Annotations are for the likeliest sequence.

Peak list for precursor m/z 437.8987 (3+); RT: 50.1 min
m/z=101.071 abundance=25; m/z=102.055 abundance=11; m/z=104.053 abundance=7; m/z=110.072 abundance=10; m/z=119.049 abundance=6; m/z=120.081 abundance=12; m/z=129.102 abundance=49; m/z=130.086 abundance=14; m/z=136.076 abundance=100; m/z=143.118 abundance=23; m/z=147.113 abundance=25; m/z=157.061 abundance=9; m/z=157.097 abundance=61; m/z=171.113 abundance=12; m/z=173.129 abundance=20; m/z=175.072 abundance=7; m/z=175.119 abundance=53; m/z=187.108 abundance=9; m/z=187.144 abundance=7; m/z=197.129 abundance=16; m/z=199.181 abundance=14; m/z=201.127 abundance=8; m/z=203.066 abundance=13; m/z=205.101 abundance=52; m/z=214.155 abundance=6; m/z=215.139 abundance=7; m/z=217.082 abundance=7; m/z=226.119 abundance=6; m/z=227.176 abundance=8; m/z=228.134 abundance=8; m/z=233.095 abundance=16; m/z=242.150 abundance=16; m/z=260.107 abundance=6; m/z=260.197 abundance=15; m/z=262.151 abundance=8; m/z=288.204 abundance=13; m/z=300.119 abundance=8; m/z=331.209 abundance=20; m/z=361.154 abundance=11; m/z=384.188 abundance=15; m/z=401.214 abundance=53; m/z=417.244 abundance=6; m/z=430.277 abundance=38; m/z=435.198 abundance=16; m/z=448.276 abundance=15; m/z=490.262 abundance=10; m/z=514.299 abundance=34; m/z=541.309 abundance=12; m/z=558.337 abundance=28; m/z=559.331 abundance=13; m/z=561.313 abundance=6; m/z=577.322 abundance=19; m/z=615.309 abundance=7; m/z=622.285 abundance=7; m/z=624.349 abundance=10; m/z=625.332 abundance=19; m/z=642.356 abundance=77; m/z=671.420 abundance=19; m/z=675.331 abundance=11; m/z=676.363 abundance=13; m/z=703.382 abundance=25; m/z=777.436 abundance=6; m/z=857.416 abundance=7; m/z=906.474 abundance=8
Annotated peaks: none
Interpretation: unassigned
Neutral mass: 1310.674 Da

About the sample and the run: This sample is of Dreissena rostriformis bugensis origin. The sample: material: digestive gland. The protease here was trypsin. Data were collected on Q Exactive HF-X.